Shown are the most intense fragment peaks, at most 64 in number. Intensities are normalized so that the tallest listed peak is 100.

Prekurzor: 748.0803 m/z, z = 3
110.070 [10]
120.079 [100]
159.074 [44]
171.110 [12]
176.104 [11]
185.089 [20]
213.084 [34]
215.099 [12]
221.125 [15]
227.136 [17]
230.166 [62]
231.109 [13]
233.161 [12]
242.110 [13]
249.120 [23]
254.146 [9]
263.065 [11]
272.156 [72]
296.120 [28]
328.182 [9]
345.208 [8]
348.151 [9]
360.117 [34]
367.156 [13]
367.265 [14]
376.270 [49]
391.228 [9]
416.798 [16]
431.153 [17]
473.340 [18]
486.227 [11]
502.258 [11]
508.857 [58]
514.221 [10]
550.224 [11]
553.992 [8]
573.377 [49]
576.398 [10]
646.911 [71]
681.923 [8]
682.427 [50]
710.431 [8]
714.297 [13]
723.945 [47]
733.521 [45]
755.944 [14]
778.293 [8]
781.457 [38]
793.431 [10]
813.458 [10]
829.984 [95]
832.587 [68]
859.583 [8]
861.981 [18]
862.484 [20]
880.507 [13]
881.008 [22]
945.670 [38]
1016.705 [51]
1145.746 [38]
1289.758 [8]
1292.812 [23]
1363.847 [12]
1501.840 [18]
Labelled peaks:
m/z 376.270: y1
m/z 733.521: y2
m/z 367.265: y2²⁺
m/z 832.587: y3
m/z 416.798: y3²⁺
m/z 945.670: y4
m/z 473.340: y4²⁺
m/z 1016.705: y5
m/z 508.857: y5²⁺
m/z 1145.746: y6
m/z 573.377: y6²⁺
m/z 1292.812: y7
m/z 646.911: y7²⁺
m/z 1363.847: y8
m/z 682.427: y8²⁺
m/z 755.944: y9²⁺
m/z 813.458: y10²⁺
m/z 861.981: y11²⁺
m/z 159.074: b2
m/z 272.156: b3
m/z 723.945: y9-CH4SO²⁺
m/z 781.457: y10-CH4SO²⁺
m/z 829.984: y11-CH4SO²⁺
m/z 254.146: b3-H2O
m/z 502.258: b5-H2O
m/z 171.110: int. GL
m/z 185.089: int. PD-CO
m/z 213.084: int. PD
m/z 221.125: int. FT-CO
m/z 231.109: int. FT-H2O
m/z 249.120: int. FT
m/z 263.065: int. DM(ox)
m/z 348.151: int. AFE
m/z 360.117: int. PDM(ox)
m/z 431.153: int. PDM(ox)A
m/z 120.079: imm F
m/z 230.166: cleaved tag
m/z 862.484: y11²⁺ isotope
Best hit: TGLFTPDM(ox)AFEAIVK(tmt)K(tmt) (high, 99%)
Chemical formula: C98[13C]8H170N20[15N]2O28S; Calculated monoisotopic mass: 2241.2485 Da; Intensity explained: 81%; Cleavages seen: 13 of 15; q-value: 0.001; Residues the ladder does not order: T1-G2, F4-T5

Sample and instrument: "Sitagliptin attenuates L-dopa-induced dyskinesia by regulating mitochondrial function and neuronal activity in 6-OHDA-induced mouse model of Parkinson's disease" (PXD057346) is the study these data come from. Species of origin: Mus musculus. The protease here was trypsin. Fragmentation was carried out by HCD, with Orbitrap Exploris 240 as the instrument.